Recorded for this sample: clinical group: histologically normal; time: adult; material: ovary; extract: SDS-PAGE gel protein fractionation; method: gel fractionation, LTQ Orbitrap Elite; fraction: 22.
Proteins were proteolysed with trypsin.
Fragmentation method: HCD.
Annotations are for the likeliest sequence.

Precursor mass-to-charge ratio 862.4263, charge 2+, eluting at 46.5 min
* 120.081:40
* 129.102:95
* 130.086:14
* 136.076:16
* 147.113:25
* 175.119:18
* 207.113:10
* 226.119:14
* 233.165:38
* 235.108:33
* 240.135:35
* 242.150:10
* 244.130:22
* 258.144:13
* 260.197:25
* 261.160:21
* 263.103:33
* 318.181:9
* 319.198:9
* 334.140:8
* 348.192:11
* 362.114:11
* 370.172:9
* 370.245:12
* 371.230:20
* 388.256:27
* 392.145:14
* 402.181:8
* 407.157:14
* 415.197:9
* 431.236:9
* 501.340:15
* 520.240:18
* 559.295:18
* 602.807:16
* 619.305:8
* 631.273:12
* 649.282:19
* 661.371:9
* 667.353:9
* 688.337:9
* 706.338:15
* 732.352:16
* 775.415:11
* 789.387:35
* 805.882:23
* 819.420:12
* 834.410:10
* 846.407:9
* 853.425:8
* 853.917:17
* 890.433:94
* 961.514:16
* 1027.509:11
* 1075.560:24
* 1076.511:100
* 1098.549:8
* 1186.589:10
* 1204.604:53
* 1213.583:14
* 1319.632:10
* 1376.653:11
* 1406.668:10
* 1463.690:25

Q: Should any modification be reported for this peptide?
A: Yes. Modification entry: deamidation on N5.

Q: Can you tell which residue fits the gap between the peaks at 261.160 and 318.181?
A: Taking the difference yields 57.021, in agreement with glycine (G), residue mass 57.021.

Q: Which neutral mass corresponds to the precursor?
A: 1722.838 Da = 2 × (m/z − 1.00728).

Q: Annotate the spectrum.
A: 120.081 [Imm-F]; 175.119 [y(1)]; 233.165 [a(2)]; 244.130 [internal-N[Deamidated]K]; 261.160 [b(2)]; 318.181 [b(3)]; 407.157 [internal-FGSN[Deamidated]]; 431.236 [y(3)]; 520.240 [b(5)]; 559.295 [y(4)]; 602.807 [y(9)^2+]; 688.337 [y(5)]; 732.352 [y(12)^2+]; 789.387 [y(6)]; 805.882 [y(13)^2+]; 834.410 [b(7)]; 853.425 [precursor-18^2+]; 853.917 [precursor-17^2+]; 890.433 [y(7)]; 1076.511 [y(8)]; 1186.589 [y(9)-18]; 1204.604 [y(9)]; 1319.632 [y(10)]; 1406.668 [y(11)]; 1463.690 [y(12)]

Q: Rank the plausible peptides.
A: IFGSN[Deamidated]KWTTEQQQR
Estimated probability: 0.99

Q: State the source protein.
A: ADP-ribosylation factor-like protein 6-interacting protein 1 (ARL6IP1, Q15041), residues 91 to 104.

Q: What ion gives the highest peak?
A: m/z 1076.511 corresponds to y(8), i.e. the last 8 residues (WTTEQQQR), charge 1+.

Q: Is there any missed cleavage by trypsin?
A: The sequence shows 1: after K6.